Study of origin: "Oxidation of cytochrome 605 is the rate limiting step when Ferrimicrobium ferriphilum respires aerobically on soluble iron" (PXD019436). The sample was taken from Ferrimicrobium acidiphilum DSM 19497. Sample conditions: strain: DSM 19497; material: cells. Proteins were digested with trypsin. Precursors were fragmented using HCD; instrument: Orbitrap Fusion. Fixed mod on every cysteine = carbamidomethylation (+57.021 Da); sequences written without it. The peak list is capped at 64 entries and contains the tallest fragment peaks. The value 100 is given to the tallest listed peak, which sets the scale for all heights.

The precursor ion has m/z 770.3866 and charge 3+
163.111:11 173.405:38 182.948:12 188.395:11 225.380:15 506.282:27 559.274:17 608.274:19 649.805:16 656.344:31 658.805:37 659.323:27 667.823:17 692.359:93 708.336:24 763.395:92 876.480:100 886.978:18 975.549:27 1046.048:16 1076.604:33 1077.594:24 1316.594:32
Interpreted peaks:
- 876.480: y7
- 692.359: y5
- 763.395: y6
- 658.805: b14-18(2+)
- 1076.604: y9
- 1316.594: b14-18
- 975.549: y8
- 506.282: y4
- 708.336: b15-18(2+)
- 559.274: b5
Leading candidate: KTDDVAGDGTTTATVLAWTMVR
Estimated confidence: good, 90%
Close rivals: none
PTMs: none | Elemental formula: C98H161N27O35S | Monoisotopic mass: 2308.1369 Da | Precursor error: +0.5 ppm | Cleavages seen: 7 of 21 | From protein: Chaperonin GroEL (groL2, A0A0D8FWT3)